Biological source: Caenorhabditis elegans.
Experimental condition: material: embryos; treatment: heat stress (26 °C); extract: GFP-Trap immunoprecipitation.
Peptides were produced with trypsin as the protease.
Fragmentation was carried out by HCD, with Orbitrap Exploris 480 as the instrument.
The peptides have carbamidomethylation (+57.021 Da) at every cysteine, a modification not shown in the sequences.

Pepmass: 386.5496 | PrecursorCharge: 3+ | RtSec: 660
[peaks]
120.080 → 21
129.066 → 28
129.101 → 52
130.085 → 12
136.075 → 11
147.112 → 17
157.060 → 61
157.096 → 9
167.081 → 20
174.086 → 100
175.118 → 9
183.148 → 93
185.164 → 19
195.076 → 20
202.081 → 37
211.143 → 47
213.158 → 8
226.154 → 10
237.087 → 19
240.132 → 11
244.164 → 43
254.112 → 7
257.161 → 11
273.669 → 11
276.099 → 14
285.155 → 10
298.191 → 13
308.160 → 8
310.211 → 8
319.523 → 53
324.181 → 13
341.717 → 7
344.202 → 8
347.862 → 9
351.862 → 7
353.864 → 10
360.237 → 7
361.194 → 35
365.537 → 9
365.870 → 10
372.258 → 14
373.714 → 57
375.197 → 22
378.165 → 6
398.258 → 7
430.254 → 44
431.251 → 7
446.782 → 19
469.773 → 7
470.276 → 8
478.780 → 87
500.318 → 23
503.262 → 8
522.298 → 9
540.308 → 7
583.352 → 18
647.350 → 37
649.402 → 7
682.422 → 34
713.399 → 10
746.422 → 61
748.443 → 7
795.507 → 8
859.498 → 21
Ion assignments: y1 = 147.11, y2 = 244.16, y3 = 372.26, y4 = 500.32, y5 = 647.35, y5(2+) = 324.18, y6 = 746.42, y6(2+) = 373.71, y7 = 859.50, y7(2+) = 430.25, y8(2+) = 478.78, y8(3+) = 319.52, y9(2+) = 522.30, b2 = 202.08, y1-18 = 129.10, y1-17 = 130.09, y2-18 = 226.15, y5-64 = 583.35, y6-64 = 682.42, y6-64(2+) = 341.72, y7-64 = 795.51, y7-64(2+) = 398.26, y8-64(2+) = 446.78, y8-17(2+) = 470.28, a2 = 174.09, int(PI-28) = 183.15, int(IV-28) = 185.16, int(PI) = 211.14, int(IV) = 213.16, int(QK) = 257.16, int(M(+15.99)Q) = 276.10, int(PIV) = 310.21, int(VM(+15.99)QK) = 503.26, int(PIVM(+15.99)QK) = 713.40
Peptide call: NSPIVM(+15.99)QKPK
Match probability: 99%
Formula: C50H88N14O15S | Precursor mass error: -0.4 ppm | Intensity explained: 71% | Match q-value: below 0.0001 | Protein match: Spindle-defective protein 5 (spd-5, P91349) | Location: 499-508 | Neutral mass: 1156.627 Da | Residues whose order the peaks leave open: none